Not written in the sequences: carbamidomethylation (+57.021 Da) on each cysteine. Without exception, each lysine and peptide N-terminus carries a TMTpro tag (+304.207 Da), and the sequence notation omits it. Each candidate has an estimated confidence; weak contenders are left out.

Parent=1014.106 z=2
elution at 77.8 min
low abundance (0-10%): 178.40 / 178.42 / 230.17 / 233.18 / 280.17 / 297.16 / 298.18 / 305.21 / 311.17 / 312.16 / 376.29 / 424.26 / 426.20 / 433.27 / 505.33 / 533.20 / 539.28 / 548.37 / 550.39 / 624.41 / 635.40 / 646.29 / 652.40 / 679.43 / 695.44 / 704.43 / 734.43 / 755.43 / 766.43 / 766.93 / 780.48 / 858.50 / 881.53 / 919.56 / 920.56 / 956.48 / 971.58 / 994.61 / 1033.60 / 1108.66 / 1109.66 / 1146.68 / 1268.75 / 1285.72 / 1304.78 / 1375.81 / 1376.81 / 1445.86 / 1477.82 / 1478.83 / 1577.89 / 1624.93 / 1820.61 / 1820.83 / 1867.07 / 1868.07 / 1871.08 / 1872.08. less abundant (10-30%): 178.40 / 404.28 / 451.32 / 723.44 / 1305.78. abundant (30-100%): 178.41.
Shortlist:
* VTFAPVNITTEVK | 0.99
Calculated monoisotopic mass: 2026.1960 Da
Backbone bonds with an ion: 11 of 12
From protein: Elongation factor 1-alpha 2 (EEF1A2, Q05639)
Termini: one end was not made by the enzyme
Stretches of unproven order: P5-V6
Fragment ions: tag ion at 305.21, int(PVN) at 311.17, a1 at 376.29, b1 at 404.28, int(PVNI) at 424.26, y1 at 451.32, b2 at 505.33, y2 at 550.39, a3 at 624.41, b3 at 652.40, y3 at 679.43, a4 at 695.44, b4 at 723.44, y4 at 780.48, y5 at 881.53, b6 at 919.56, b6 M+1 at 920.56, y6 at 994.61, b7 at 1033.60, y7 at 1108.66, y7 M+1 at 1109.66, b8 at 1146.68, y9 at 1304.78, y10 at 1375.81, b11 at 1477.82, b11 M+1 at 1478.83

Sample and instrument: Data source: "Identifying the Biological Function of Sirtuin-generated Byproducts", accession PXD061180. The sample analysed here came from Homo sapiens. Experimental condition: strain: HCT116; material: cell lysate; extract: soluble fraction after 48-58 °C heat gradient; multiplexed treatments: water control, O-acetyl-ADP-ribose, ADP-ribose, nicotinamide, NAD, AMP (1 mM each). Proteins were digested with trypsin. Acquisition: HCD on Orbitrap Fusion Lumos.